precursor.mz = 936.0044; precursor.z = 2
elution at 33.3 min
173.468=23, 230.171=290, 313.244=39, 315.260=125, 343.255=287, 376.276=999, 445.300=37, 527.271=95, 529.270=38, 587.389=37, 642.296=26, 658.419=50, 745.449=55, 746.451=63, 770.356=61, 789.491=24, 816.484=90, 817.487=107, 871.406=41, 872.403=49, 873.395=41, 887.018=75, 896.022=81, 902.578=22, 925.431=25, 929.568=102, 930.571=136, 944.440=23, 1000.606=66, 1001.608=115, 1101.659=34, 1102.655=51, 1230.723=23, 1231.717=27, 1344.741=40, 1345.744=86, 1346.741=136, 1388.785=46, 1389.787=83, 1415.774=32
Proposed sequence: (+229.16)-LPFASALATGADC(+47.98)K(+229.16)
How sure: 90%
Other contenders: none in contention
Error: +1.6 ppm; Explained intensity: 62%; Measured neutral mass: 1869.994 Da; Stretches of unproven order: P2-A4, G10-A11
Peak labels: 230.171 [tag ion], 315.260 [a1], 343.255 [b1], 376.276 [y1], 527.271 [y2], 642.296 [y3], 658.419 [b4], 745.449 [b5], 770.356 [y5], 816.484 [b6], 871.406 [y6], 929.568 [b7], 1000.606 [b8], 1101.659 [b9], 1344.741 [b12]

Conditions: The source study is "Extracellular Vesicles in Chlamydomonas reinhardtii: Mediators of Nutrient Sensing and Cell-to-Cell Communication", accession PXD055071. The biological material was derived from Chlamydomonas reinhardtii. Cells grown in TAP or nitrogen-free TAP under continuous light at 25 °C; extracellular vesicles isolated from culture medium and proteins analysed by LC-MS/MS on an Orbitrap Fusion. Sample details: material: extracellular vesicles from culture medium. Digestion was done with trypsin. Instrument: Orbitrap Fusion (fragmentation by HCD).